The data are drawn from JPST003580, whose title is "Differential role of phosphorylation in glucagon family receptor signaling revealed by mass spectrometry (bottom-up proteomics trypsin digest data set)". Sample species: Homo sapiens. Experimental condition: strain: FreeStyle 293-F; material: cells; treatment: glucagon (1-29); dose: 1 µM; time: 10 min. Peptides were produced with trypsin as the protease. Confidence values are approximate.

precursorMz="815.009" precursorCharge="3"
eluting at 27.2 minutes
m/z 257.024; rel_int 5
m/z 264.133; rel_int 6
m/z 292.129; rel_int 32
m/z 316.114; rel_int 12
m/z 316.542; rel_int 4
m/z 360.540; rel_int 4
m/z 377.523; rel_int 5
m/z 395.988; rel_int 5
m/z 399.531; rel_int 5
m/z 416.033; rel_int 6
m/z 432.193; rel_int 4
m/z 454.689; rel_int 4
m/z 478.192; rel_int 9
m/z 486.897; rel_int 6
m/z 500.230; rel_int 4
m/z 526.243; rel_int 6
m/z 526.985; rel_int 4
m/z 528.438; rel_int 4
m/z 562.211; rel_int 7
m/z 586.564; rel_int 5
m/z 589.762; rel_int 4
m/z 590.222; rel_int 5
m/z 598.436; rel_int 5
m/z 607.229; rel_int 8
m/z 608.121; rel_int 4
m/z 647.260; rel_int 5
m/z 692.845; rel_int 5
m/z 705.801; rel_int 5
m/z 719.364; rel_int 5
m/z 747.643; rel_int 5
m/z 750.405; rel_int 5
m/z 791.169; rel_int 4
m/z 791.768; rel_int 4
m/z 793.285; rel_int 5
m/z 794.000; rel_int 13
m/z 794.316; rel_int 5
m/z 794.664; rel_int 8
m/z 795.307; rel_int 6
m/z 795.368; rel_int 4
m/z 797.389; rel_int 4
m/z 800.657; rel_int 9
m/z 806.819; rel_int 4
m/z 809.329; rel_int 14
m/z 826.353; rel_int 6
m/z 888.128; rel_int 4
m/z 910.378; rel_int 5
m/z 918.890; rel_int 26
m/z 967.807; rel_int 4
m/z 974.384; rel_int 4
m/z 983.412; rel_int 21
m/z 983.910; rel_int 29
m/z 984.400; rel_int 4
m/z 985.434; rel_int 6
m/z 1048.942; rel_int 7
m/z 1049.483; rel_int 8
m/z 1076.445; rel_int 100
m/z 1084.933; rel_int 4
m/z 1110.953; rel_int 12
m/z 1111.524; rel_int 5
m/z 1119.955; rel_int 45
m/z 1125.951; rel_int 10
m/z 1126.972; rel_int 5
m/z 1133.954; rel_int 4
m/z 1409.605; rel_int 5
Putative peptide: [Carbamidomethyl]-FSGEEGEIEDDESGTENREEK
Chance of being right: 35%
Precursor neutral mass: 2442.005 Da
Peak labels: 1049.483 is y9 | 589.762 is y10^2+ | 918.890 is y16^2+ | 983.412 is y17^2+ | 1076.445 is y19^2+ | 1119.955 is y20^2+ | 292.129 is b2 | 478.192 is b4 | 607.229 is b5 | 793.285 is b7 | 910.378 is y16-NH3^2+ | 1110.953 is y20-H2O^2+ | 264.133 is a2 | 809.329 is p-NH3^3+ | 316.114 is int(GEE) | 983.910 is y17^2+ iso1